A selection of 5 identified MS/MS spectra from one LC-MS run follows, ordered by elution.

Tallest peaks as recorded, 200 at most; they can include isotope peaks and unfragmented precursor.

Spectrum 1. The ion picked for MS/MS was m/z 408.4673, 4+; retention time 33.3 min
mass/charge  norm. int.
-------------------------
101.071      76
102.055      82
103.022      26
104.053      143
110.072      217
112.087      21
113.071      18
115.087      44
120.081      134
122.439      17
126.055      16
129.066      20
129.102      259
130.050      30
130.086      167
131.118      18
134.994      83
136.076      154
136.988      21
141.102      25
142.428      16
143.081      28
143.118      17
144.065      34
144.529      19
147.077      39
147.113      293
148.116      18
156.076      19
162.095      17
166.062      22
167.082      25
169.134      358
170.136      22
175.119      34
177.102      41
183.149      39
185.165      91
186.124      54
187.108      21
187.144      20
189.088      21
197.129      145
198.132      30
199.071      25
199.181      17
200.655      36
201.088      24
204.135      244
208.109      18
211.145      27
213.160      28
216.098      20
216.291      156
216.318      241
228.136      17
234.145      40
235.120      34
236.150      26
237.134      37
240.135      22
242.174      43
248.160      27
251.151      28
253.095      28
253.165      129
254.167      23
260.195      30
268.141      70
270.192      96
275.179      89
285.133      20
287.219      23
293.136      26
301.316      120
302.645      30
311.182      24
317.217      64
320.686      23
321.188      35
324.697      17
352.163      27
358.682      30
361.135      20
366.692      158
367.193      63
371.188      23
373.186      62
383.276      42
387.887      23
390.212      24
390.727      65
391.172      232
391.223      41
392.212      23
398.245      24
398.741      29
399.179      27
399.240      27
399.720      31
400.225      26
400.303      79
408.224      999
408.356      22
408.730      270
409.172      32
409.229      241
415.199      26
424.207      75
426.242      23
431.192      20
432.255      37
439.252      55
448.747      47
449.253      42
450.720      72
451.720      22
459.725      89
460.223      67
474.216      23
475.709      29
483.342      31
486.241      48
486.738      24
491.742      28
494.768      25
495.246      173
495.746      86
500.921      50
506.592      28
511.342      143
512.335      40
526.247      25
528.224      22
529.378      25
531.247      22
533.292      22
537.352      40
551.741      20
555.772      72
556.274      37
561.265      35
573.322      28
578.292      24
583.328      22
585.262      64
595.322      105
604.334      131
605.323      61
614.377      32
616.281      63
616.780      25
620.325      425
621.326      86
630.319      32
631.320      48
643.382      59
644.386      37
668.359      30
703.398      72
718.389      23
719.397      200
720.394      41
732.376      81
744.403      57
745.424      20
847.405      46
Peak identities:
mz,ion
147.113,y(1)+ +K
432.255,y(3)+ +RE
595.322,y(4)+ +Y
732.376,y(5)+ +H
366.692,y(5)++
847.405,y(6)+ +D
424.207,y(6)++
459.725,y(7)++ +A
495.246,y(8)++ +A
506.592,y(12)+++
270.192,b(2)+ +LR
383.276,b(3)+ +L
129.102,y(1)-H2O+
130.086,y(1)-NH3+
578.292,y(4)-NH3+
415.199,y(6)-H2O++
450.720,y(7)-H2O++
486.241,y(8)-H2O++
616.281,y(10)-NH3++
253.165,b(2)-NH3+
101.071,Imm-Q
102.055,Imm-E
104.053,Imm-M
110.072,Imm-H
112.087,Imm-R-NH3
136.076,Imm-Y
148.116,y(1)+ M+1
254.167,b(2)-NH3+ M+1
367.193,y(5)++ M+1
460.223,y(7)++ M+1
486.738,y(8)-H2O++ M+1
495.746,y(8)++ M+1
616.780,y(10)-NH3++ M+1
Proposed sequence: LRLQMAADHYREK
Probability correct: 99%

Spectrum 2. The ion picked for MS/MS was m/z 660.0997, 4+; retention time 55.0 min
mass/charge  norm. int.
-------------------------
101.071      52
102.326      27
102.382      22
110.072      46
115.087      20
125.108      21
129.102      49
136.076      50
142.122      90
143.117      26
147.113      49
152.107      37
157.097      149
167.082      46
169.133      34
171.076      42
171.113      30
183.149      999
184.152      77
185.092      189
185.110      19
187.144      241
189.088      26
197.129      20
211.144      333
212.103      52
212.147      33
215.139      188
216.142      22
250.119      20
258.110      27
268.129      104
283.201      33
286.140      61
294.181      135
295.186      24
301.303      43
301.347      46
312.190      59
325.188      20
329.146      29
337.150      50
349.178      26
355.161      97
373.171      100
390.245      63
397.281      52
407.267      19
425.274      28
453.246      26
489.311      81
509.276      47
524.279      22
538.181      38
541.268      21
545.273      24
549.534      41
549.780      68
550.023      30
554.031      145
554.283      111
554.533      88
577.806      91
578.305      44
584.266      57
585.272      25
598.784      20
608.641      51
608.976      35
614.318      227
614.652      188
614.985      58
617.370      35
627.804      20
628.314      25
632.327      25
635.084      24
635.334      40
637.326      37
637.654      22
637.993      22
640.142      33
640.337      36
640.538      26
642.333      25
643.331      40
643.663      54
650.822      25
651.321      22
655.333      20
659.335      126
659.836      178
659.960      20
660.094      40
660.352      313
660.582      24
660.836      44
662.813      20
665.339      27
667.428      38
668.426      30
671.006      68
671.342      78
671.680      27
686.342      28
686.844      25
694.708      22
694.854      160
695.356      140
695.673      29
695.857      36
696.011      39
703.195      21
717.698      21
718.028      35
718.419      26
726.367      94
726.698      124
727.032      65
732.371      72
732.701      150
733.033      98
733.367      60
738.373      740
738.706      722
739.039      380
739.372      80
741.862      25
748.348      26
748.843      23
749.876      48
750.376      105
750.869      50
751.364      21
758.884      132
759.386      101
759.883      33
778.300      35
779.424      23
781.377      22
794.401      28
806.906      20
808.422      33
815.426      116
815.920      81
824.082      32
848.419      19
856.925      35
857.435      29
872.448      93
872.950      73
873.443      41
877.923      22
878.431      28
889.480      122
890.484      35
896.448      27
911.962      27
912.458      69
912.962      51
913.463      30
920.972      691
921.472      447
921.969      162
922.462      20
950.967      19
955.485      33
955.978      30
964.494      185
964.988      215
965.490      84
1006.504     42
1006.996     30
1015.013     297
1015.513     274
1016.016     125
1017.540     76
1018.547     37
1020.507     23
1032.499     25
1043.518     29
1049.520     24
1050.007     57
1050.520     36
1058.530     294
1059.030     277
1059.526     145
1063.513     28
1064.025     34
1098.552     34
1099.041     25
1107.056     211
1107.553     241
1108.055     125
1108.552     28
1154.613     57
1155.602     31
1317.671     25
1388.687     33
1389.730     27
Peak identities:
mz,ion
147.113,y(1)+ +K
390.245,y(3)+ +SR
489.311,y(4)+ +V
617.370,y(5)+ +Q
718.419,y(6)+ +T
889.480,y(8)+ +GN
1017.540,y(9)+ +Q
509.276,y(9)++
577.806,y(10)++ +H
1317.671,y(11)+ +Y
694.854,y(12)++ +A
758.884,y(13)++ +Q
815.426,y(14)++ +L
872.448,y(15)++ +N
920.972,y(16)++ +P
614.318,y(16)+++
964.494,y(17)++ +S
643.331,y(17)+++
1015.013,y(18)++ +T
1058.530,y(19)++ +S
1107.056,y(20)++ +P
738.373,y(20)+++
808.422,y(22)+++ +PI
215.139,b(2)+ +LT
312.190,b(3)+ +P
425.274,b(4)+ +I
129.102,y(1)-H2O+
650.822,y(11)-NH3++
686.342,y(12)-NH3++
749.876,y(13)-H2O++
750.376,y(13)-NH3++
806.906,y(14)-NH3++
911.962,y(16)-H2O++
912.458,y(16)-NH3++
955.485,y(17)-H2O++
1006.504,y(18)-NH3++
1049.520,y(19)-H2O++
1050.007,y(19)-NH3++
1098.552,y(20)-NH3++
197.129,b(2)-H2O+
294.181,b(3)-H2O+
407.267,b(4)-H2O+
779.424,b(8)-H2O+
187.144,a(2)+
397.281,a(4)+
660.094,precursor++++
157.097,internal PS-CO
167.082,internal PS-H2O
171.076,internal ST-H2O
183.149,internal PI-CO
185.092,internal PS
189.088,internal ST
211.144,internal PI
212.103,internal PN
268.129,internal PST-H2O
286.140,internal PST
325.188,internal PNL
373.171,internal PSTS
453.246,internal PNLQ
524.279,internal PNLQA
584.266,internal PSTSPN
101.071,Imm-Q
110.072,Imm-H
136.076,Imm-Y
184.152,internal PI-CO M+1
212.147,internal PI M+1
216.142,b(2)+ M+1
295.186,b(3)-H2O+ M+1
578.305,y(10)++ M+1
585.272,internal PSTSPN M+1
614.652,y(16)+++ M+1
614.985,y(16)+++ M+2
643.663,y(17)+++ M+1
651.321,y(11)-NH3++ M+1
686.844,y(12)-NH3++ M+1
695.356,y(12)++ M+1
695.857,y(12)++ M+2
738.706,y(20)+++ M+1
739.039,y(20)+++ M+2
739.372,y(20)+++ M+3
759.386,y(13)++ M+1
759.883,y(13)++ M+2
872.950,y(15)++ M+1
890.484,y(8)+ M+1
912.962,y(16)-NH3++ M+1
913.463,y(16)-NH3++ M+2
921.472,y(16)++ M+1
921.969,y(16)++ M+2
922.462,y(16)++ M+3
955.978,y(17)-H2O++ M+1
964.988,y(17)++ M+1
965.490,y(17)++ M+2
1015.513,y(18)++ M+1
1016.016,y(18)++ M+2
1018.547,y(9)+ M+1
1059.030,y(19)++ M+1
1059.526,y(19)++ M+2
1107.553,y(20)++ M+1
1108.055,y(20)++ M+2
1108.552,y(20)++ M+3
Proposed sequence: LTPIPSTSPNLQAYHQGNTQVSRK
Probability correct: 99%

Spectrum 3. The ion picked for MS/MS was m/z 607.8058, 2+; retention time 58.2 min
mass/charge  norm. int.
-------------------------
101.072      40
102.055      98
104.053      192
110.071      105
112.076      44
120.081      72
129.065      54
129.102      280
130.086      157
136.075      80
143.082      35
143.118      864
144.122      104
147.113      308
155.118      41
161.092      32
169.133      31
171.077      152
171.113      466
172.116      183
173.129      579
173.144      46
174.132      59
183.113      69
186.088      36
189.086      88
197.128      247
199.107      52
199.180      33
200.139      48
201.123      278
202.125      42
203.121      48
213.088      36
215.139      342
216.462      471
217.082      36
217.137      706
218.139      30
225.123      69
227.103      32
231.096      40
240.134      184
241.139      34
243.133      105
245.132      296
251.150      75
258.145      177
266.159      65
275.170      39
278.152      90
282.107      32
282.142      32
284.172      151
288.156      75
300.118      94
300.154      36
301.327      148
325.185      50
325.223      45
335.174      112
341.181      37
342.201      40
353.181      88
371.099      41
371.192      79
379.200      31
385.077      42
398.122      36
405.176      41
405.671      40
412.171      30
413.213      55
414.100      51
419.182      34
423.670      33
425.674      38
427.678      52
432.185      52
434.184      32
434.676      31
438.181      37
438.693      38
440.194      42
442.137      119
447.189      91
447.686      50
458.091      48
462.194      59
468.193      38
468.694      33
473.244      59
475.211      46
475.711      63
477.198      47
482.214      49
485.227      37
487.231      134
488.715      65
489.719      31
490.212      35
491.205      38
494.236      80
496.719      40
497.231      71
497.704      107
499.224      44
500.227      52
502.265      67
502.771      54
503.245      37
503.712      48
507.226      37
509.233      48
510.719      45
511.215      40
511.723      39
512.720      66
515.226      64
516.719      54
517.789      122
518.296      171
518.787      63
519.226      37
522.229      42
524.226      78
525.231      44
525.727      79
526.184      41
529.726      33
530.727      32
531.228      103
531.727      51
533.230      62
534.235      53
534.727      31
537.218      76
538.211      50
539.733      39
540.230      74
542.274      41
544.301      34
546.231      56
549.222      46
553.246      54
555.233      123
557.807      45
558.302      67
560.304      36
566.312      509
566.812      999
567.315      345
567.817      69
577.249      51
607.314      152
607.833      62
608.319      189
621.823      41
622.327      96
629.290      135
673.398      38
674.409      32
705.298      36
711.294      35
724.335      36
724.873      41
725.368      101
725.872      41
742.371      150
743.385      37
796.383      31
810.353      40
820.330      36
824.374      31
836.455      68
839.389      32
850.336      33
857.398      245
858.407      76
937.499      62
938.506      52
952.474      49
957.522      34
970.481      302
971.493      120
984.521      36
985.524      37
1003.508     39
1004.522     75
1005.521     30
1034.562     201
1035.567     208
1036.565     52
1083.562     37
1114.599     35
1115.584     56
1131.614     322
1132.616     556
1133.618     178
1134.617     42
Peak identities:
mz,ion
147.113,y(1)+ +K
284.172,y(2)+ +H
413.213,y(3)+ +E
629.290,y(5)+ +SE
742.371,y(6)+ +L
857.398,y(7)+ +D
970.481,y(8)+ +L
1083.562,y(9)+ +L
245.132,b(2)+ +ML
473.244,b(4)+ +LD
129.102,y(1)-H2O+
130.086,y(1)-NH3+
266.159,y(2)-H2O+
839.389,y(7)-H2O+
952.474,y(8)-H2O+
217.137,a(2)+
102.055,Imm-E
104.053,Imm-M
110.071,Imm-H
218.139,a(2)+ M+1
858.407,y(7)+ M+1
971.493,y(8)+ M+1
Proposed sequence: MLLDLSEEHK
Probability correct: 99%

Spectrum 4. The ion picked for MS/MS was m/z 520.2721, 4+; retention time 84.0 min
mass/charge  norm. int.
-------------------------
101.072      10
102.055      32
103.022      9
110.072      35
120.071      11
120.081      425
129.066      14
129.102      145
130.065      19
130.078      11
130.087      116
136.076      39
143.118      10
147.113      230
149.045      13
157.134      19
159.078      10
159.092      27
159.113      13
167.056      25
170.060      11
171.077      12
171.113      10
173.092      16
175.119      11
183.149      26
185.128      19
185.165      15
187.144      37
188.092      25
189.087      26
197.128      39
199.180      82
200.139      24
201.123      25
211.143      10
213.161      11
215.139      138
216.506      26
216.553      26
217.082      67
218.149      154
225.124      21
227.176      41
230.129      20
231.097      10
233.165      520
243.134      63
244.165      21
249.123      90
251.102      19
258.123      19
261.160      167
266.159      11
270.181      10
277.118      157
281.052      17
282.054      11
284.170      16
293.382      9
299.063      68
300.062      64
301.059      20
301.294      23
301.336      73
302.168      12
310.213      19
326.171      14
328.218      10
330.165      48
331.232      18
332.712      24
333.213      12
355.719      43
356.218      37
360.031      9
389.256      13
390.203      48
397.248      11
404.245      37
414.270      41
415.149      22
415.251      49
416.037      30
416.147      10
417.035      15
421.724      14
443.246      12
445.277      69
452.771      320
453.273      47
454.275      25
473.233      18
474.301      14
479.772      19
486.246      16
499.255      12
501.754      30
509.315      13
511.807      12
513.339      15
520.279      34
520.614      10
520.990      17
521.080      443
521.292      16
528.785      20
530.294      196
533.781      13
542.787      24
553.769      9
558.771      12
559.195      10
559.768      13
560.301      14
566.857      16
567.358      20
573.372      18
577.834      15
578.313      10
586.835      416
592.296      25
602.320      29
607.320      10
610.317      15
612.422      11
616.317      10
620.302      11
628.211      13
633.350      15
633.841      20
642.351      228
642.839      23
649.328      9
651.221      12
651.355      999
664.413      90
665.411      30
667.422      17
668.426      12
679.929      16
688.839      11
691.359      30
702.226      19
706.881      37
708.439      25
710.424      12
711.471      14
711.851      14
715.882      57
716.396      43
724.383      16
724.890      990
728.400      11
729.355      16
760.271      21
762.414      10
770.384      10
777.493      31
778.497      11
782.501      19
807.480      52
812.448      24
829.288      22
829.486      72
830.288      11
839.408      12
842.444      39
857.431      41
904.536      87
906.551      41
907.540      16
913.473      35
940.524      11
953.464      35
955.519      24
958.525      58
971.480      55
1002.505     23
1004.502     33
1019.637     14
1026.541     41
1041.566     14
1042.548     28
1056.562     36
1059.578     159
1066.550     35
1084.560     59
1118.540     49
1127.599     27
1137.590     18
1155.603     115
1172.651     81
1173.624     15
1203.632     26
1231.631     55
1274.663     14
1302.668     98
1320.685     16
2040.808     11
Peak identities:
mz,ion
147.113,y(1)+ +K
284.170,y(2)+ +H
397.248,y(3)+ +L
567.358,y(5)+ +IG
664.413,y(6)+ +P
332.712,y(6)++
777.493,y(7)+ +L
389.256,y(7)++
906.551,y(8)+ +E
1019.637,y(9)+ +L
566.857,y(10)++ +L
559.195,b(6)+
760.271,b(8)+ +SN
129.102,y(1)-H2O+
130.087,y(1)-NH3+
266.159,y(2)-H2O+
628.211,b(7)-H2O+
829.288,b(9)-H2O+
415.149,b(9)-H2O++
102.055,Imm-E
110.072,Imm-H
333.213,y(6)++ M+1
665.411,y(6)+ M+1
778.497,y(7)+ M+1
830.288,b(9)-H2O+ M+1
Proposed sequence: SSHCGSSNSVLLELPIGLHK
Probability correct: 90%
Likely also present: TDLITLPPHVTVVR/3 at m/z 520.98, with y(1)+ 175.119, b(2)+ 217.082, b(3)+ 330.165, b(4)+ 443.246, y(4)+ 474.301, y(5)+ 573.372, y(7)+ 807.480, y(8)+ 904.536

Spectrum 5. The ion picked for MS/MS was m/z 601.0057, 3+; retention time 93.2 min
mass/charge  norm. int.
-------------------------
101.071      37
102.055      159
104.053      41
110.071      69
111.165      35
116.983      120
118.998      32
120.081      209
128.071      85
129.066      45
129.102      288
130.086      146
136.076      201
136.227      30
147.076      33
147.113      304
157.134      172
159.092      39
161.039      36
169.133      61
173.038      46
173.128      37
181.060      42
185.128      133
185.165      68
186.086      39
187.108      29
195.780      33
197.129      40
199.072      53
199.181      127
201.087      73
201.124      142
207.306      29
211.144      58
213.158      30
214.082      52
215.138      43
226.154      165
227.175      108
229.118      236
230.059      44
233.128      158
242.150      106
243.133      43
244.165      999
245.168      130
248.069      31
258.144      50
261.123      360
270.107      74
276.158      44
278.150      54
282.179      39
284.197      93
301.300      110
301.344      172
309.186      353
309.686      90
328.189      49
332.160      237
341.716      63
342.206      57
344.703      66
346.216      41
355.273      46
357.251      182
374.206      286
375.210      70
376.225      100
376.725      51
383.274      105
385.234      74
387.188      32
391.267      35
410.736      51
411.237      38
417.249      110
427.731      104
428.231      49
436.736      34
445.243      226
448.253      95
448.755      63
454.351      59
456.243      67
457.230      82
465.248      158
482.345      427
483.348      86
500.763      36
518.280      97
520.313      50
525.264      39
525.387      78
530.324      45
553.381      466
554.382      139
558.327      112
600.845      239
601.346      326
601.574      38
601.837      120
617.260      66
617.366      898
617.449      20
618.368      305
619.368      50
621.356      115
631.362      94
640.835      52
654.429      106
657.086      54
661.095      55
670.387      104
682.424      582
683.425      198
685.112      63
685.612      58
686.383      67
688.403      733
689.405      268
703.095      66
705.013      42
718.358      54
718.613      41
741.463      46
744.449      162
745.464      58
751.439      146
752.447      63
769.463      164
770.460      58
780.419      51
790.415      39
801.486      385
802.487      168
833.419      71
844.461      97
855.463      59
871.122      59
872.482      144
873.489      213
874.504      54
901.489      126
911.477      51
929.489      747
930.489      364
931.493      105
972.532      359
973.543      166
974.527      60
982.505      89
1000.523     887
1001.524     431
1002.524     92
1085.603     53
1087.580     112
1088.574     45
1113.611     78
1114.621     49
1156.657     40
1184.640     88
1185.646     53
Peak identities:
mz,ion
147.113,y(1)+ +K
244.165,y(2)+ +P
357.251,y(3)+ +L
520.313,y(4)+ +Y
617.366,y(5)+ +P
309.186,y(5)++
688.403,y(6)+ +A
344.703,y(6)++
801.486,y(7)+ +L
383.274,b(3)+ +RLL
482.345,b(4)+ +V
553.381,b(5)+ +A
682.424,b(6)+ +E
341.716,b(6)++
769.463,b(7)+ +S
385.234,b(7)++
436.736,b(8)++ +C
929.489,b(9)+ +G
465.248,b(9)++
1000.523,b(10)+ +A
500.763,b(10)++
1113.611,b(11)+ +L
1184.640,b(12)+ +A
129.102,y(1)-H2O+
130.086,y(1)-NH3+
226.154,y(2)-H2O+
751.439,b(7)-H2O+
376.225,b(7)-H2O++
427.731,b(8)-H2O++
911.477,b(9)-H2O+
456.243,b(9)-H2O++
982.505,b(10)-H2O+
454.351,a(4)+
525.387,a(5)+
654.429,a(6)+
741.463,a(7)+
901.489,a(9)+
972.532,a(10)+
1156.657,a(12)+
101.071,internal GA-CO
129.066,internal GA
157.134,internal AL-CO
161.039,internal CG
185.128,internal AL
185.165,internal LV-CO
199.181,internal LL-CO
201.087,internal AE
211.144,internal LP
213.158,internal LV
227.175,internal LL
230.059,internal SCG-H2O
233.128,internal PY-CO
242.150,internal GAL
248.069,internal SCG
261.123,internal PY
282.179,internal LAP
284.197,internal LVA
332.160,internal APY
374.206,internal PYL
387.188,internal VAES
445.243,internal LAPY
102.055,Imm-E
136.076,Imm-Y
245.168,y(2)+ M+1
309.686,y(5)++ M+1
375.210,internal PYL M+1
376.725,b(7)-H2O++ M+1
428.231,b(8)-H2O++ M+1
483.348,b(4)+ M+1
554.382,b(5)+ M+1
618.368,y(5)+ M+1
619.368,y(5)+ M+2
683.425,b(6)+ M+1
689.405,y(6)+ M+1
752.447,b(7)-H2O+ M+1
770.460,b(7)+ M+1
802.487,y(7)+ M+1
930.489,b(9)+ M+1
931.493,b(9)+ M+2
973.543,a(10)+ M+1
1001.524,b(10)+ M+1
1002.524,b(10)+ M+2
1114.621,b(11)+ M+1
1185.646,b(12)+ M+1
Proposed sequence: RLLVAESCGALAPYLPK
Probability correct: 99%
Likely also present: LDVEIILEEK/2 at m/z 600.84, with b(2)+ 229.118, y(2)+ 276.158, b(3)+ 328.189, b(4)+ 457.230, y(4)+ 518.280, y(5)+ 631.362, y(6)+ 744.449, y(7)+ 873.489, y(9)+ 1087.580

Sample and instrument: The origin of the sample is Mus musculus. The sample: strain: C57BL/10J; extract: SDS lysate, MED FASP LysC and trypsin digest. Enzyme: trypsin. MS/MS on Q Exactive HF, fragmentation by HCD.